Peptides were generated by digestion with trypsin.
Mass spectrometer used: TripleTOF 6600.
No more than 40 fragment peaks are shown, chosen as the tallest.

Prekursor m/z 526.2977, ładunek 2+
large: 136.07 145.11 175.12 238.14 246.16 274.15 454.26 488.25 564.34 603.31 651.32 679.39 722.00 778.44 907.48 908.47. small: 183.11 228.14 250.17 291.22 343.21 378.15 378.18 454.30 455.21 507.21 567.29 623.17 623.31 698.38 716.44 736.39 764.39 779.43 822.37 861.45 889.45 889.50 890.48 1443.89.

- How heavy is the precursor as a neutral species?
  That works out to 1050.581 Da: (m/z − 1.00728) × 2.

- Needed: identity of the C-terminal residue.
  Arginine, i.e. R.

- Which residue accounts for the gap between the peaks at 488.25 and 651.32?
  The gap equals 163.07 and corresponds to tyrosine (Y), which has a residue mass of 163.06.

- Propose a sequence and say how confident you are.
    [+144.1021]-EVDYLLR [99%]

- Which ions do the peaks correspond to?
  [(136.07, "Y immonium"), (175.12, "y1"), (246.16, "a1"), (274.15, "b1"), (488.25, "b3"), (564.34, "y4"), (623.31, "a4"), (651.32, "b4"), (679.39, "y5"), (764.39, "b5"), (778.44, "y6")]

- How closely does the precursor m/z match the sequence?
  From the calculated m/z, 526.2988, an error of -2.2 ppm follows.